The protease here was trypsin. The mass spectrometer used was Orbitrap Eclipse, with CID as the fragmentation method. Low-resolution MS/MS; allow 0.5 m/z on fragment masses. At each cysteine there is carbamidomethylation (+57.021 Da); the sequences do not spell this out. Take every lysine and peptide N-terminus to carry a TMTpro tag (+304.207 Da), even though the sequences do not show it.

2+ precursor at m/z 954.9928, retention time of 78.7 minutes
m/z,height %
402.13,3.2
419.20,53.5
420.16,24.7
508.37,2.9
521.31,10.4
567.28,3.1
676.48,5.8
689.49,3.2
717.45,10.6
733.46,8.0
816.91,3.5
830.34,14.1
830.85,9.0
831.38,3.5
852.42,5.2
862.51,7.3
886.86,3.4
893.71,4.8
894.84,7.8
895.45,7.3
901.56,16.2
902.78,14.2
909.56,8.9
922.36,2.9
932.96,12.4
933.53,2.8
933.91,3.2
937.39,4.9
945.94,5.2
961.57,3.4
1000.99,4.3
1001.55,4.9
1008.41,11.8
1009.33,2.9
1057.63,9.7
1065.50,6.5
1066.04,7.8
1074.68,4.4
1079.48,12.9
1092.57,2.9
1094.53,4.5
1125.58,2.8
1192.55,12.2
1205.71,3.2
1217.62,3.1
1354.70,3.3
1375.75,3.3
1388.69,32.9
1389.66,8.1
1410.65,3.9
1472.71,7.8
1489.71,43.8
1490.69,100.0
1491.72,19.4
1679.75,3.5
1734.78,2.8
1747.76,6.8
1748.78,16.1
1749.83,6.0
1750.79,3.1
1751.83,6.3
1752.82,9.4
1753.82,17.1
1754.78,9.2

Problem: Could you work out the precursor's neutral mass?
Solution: 1907.971 Da, where the mass equals 2 times (m/z − 1.00728).

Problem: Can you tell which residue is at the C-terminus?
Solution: R, arginine.

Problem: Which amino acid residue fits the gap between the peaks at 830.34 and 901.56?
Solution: It works out to 71.22, which fits alanine (A) (residue mass 71.04).

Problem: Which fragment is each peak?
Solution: 402.13 y3-NH3 | 419.20 y3 | 521.31 b2 | 689.49 a4 | 717.45 b4 | 830.34 b5 | 852.42 y7 | 901.56 b6 | 933.53 y8-H2O | 945.94 precursor-H2O^2 | 1008.41 y9 | 1009.33 y9 M+1 | 1057.63 b8 | 1079.48 y10 | 1192.55 y11 | 1217.62 b9 | 1375.75 b11 | 1388.69 y13 | 1389.66 y13 M+1 | 1489.71 y14 | 1490.69 b12 | 1491.72 b12 M+1 | 1734.78 b14

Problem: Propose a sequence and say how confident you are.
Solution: DTPVLAGVCGTDPFR
Reliability: 0.99

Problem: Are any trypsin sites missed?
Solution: Count: 0.

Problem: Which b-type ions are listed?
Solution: b2, b4, b5, b6, b8, b9, b11, b12 and b14.

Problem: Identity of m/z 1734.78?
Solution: The signal at m/z 1734.78 corresponds to b14, namely the first 14 residues (DTPVLAGVCGTDPF), charge 1+.

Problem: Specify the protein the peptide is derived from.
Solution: TIM-barrel signal transduction protein (KY5_0241c, A0A291Q0J3), residues 84 to 98.